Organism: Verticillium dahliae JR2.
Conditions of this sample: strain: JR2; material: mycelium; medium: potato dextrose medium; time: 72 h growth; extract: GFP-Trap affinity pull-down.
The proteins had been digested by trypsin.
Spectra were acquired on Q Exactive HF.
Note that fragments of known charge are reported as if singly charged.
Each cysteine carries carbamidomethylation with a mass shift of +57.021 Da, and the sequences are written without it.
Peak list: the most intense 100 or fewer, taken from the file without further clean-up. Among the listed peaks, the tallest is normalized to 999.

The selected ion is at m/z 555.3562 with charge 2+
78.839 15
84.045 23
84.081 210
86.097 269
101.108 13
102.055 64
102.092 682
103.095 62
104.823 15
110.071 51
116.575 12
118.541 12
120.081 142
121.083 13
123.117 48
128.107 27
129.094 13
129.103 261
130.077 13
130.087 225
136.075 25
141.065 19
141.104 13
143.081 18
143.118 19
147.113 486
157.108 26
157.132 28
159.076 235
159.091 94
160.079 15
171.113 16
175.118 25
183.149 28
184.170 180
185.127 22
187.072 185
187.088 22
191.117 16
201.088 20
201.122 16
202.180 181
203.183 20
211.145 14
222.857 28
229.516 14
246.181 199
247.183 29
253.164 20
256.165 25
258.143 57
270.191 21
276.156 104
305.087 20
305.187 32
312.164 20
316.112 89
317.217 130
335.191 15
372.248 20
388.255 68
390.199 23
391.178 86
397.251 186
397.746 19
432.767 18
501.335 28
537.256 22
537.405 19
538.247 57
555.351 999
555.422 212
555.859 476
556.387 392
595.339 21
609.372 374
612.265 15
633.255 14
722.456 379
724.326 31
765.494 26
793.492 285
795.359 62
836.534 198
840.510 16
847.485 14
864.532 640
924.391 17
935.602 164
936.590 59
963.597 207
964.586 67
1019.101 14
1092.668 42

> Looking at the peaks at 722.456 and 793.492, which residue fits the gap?
Observed difference: 71.036. Matching residue: alanine (A). Residue mass: 71.037.

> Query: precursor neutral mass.
Taking the proton mass 1.00728 off the m/z and then multiplying by 2 gives 1108.698 Da.

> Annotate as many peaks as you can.
147.113 (y1); 246.181 (y2); 317.217 (y3); 388.255 (y4); 501.335 (y5); 840.510 (y8); 270.191 (b2); 609.372 (b5); 305.187 (b5^2); 722.456 (b6); 793.492 (b7); 397.251 (b7^2); 864.532 (b8); 432.767 (b8^2); 963.597 (b9); 129.103 (y1-H2O); 130.087 (y1-NH3); 935.602 (y9-H2O); 936.590 (y9-NH3); 253.164 (b2-NH3); 765.494 (a7); 836.534 (a8); 555.351 (prec^2); 143.081 (int. AA); 143.118 (int. AV-CO); 157.132 (int. IA-CO); 171.113 (int. AV); 183.149 (int. LP-CO); 185.127 (int. IA); 211.145 (int. LP); 256.165 (int. IAA); 84.045 (imm E-H2O); 84.081 (imm K-NH3); 86.097 (imm L/I); 101.108 (imm K); 102.055 (imm E); 247.183 (y2 M+1)

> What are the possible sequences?
RLPIEIAAVK - 0.99